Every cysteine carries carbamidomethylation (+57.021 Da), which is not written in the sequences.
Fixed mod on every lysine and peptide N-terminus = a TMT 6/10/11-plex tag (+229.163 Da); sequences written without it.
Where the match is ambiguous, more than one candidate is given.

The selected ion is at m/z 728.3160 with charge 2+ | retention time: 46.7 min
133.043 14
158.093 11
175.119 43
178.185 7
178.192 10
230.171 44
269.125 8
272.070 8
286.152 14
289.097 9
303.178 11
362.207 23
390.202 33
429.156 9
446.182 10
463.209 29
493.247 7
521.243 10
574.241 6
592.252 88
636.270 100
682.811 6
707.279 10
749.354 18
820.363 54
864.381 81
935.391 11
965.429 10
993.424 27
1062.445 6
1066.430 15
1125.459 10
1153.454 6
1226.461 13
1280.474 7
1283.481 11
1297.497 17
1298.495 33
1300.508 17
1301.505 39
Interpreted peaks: [(636.27, "b3+"), (592.25, "y4+"), (864.38, "b5+"), (820.36, "y6+"), (230.17, "cleaved tag"), (175.12, "y1+"), (390.20, "b1+"), (463.21, "y3+"), (993.42, "b6+"), (362.21, "a1+"), (749.35, "b4+"), (1066.43, "y8+"), (286.15, "y2-NH3+"), (133.04, "immonium C(cam)"), (303.18, "y2+"), (935.39, "y7+"), (158.09, "y1-NH3+"), (446.18, "y3-NH3+"), (965.43, "a6+"), (521.24, "b2+"), (707.28, "y5+"), (1125.46, "a7+"), (289.10, "int. CQ"), (493.25, "a2+"), (1153.45, "b7+"), (574.24, "y4-H2O+")]
Assignment: CMDIDECQR [secure]
Chemical formula: C53[13C]4H95N16[15N]O21S3 | Calculated mass: 1454.6155 Da | Mass error: +1.3 ppm | Explained intensity: 78% | Backbone bonds with an ion: 8 of 8 | Taxon: Homo sapiens | Measured neutral mass: 1454.617 Da | Cleavage: one end was not made by the enzyme | Order not fixed by the main ion series: none

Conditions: Sample organism: Homo sapiens. The study examines how exposure to conventional glucose-based peritoneal dialysis fluid changes the proteome of peritoneal vascular endothelium. Omental arterioles were micro-dissected from biopsies of children on peritoneal dialysis and of age-matched controls with normal renal function, then compared by TMT multiplexed proteomics; a parallel in vitro endothelial cell model tested dialysis fluid with and without alanyl-glutamine. Enzymatic digestion was performed using trypsin. Fragmentation by HCD; spectra measured on Q Exactive.